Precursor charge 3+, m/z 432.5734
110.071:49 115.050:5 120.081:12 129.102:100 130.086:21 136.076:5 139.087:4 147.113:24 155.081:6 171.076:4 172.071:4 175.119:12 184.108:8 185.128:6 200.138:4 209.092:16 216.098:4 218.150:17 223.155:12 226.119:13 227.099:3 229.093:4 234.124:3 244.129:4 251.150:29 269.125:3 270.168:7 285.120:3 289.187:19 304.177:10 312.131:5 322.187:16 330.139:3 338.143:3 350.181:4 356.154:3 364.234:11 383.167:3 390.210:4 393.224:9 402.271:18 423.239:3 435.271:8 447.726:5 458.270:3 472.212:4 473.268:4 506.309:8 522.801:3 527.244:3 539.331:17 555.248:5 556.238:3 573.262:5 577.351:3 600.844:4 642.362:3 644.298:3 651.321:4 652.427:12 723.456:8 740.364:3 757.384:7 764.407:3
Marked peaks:
147.113: y1 +K
218.150: y2 +A
289.187: y3 +A
402.271: y4 +L
539.331: y5 +H
270.168: y5^2
723.456: y7 +AL
244.129: b2 +DK
472.212: b5 +GGN
573.262: b6 +T
644.298: b7 +A
757.384: b8 +L
447.726: b9^2 +H
129.102: y1-18
130.086: y1-17
200.138: y2-18
226.119: b2-18
227.099: b2-17
171.076: b4-17^2
555.248: b6-18
556.238: b6-17
740.364: b8-17
115.050: int. GG
172.071: int. GN
185.128: int. AL
216.098: int. NT
223.155: int. LH-28
229.093: int. GGN
251.150: int. LH
322.187: int. ALH
330.139: int. GGNT
364.234: int. LHL
393.224: int. HLAA
435.271: int. ALHL
110.071: imm H
Possible peptides:
1. DKGGNTALHLAAK [firm]
Calculated mass: 1294.6993 Da | Order not shown by the fragments: D1-K2, G3-N5

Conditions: The sample: run type: standard. Tandem mass spectra were obtained by HCD. Sample: chemically synthesised peptides.